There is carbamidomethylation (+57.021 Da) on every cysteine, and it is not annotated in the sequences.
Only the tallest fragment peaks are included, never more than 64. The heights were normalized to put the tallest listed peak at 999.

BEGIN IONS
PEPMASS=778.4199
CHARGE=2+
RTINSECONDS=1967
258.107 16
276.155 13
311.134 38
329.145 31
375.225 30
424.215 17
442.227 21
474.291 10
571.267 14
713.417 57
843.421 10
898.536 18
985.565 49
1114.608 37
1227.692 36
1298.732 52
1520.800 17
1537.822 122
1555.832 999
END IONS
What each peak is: y2 at 276.155, y3 at 375.225, y4 at 474.291, y7 at 713.417, y9 at 898.536, y10 at 985.565, y11 at 1114.608, y12 at 1227.692, y13 at 1298.732, b2 at 258.107, b3 at 329.145, b4 at 442.227, b5 at 571.267, b8 at 843.421, b3-H2O at 311.134, b4-H2O at 424.215, precursor at 1555.832
Assignment: EQALESGKPAAVVEK
Probability correct: 0.99
Also possible: none close
Chemical formula: C67H114N18O24 | Calculated monoisotopic mass: 1554.8253 Da | Mass error: -0.1 ppm | Matched intensity: 91% | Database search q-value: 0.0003 | Protein: Elongation factor Ts (tsf, B8GWS2) | Taxon: Caulobacter vibrioides | Peptide ends: one end was not made by the enzyme | Order taken from the database: E1-Q2, G7-K8, P9-A11, E14-K15

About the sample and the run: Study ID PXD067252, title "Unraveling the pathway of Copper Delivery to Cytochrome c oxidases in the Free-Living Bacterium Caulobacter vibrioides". Species sampled: Caulobacter vibrioides NA1000. Enzyme used for proteolysis: trypsin. Run on timsTOF Pro.